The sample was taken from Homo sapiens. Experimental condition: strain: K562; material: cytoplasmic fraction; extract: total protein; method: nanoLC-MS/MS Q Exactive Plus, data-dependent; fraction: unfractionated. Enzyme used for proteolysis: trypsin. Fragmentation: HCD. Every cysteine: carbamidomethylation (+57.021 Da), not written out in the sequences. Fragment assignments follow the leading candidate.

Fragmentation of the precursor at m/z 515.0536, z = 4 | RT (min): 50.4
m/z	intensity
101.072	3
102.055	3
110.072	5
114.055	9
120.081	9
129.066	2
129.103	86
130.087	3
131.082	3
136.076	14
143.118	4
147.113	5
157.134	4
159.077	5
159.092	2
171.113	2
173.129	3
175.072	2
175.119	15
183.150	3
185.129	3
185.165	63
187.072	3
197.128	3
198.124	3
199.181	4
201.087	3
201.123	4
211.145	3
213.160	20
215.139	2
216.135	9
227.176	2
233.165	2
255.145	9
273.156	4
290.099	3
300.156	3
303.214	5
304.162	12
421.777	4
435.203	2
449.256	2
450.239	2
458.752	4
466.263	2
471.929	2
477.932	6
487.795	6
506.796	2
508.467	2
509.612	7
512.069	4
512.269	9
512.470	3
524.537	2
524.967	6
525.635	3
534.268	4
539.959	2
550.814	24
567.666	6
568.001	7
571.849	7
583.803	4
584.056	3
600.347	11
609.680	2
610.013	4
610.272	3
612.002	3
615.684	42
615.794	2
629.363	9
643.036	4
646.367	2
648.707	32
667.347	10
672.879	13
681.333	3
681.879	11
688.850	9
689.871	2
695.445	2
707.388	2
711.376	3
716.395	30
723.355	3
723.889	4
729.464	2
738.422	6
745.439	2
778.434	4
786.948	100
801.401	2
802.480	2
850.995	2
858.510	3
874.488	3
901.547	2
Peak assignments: 175.119 = y(1) | 304.162 = y(2) | 458.752 = y(7)++ | 550.814 = y(9)++ | 600.347 = y(10)++ | 681.879 = y(11)++ | 738.422 = y(12)++ | 786.948 = y(13)++ | 524.967 = y(13)+++ | 850.995 = y(14)++ | 567.666 = y(14)+++ | 615.684 = y(16)+++ | 648.707 = y(17)+++ | 213.160 = b(2) | 695.445 = b(7) | 858.510 = b(8) | 450.239 = y(7)-NH3++ | 672.879 = y(11)-H2O++ | 778.434 = y(13)-NH3++ | 185.165 = a(2) | 143.118 = internal VA-CO | 157.134 = internal AL-CO | 171.113 = internal VA | 183.150 = internal PL-CO | 185.129 = internal AL | 198.124 = internal SK-H2O | 211.145 = internal PL | 216.135 = internal SK | 255.145 = internal GSK-H2O | 273.156 = internal GSK | 101.072 = imm Q | 102.055 = imm E | 136.076 = imm Y | 568.001 = y(14)+++ iso1
Proposed peptide: IVGSKPLYVALAQRKEER
Reliability: near certain
Also possible: -
Elemental formula: C92H157N27O26 | Order not shown by the fragments: G3-S4, A10-L11, A12-E16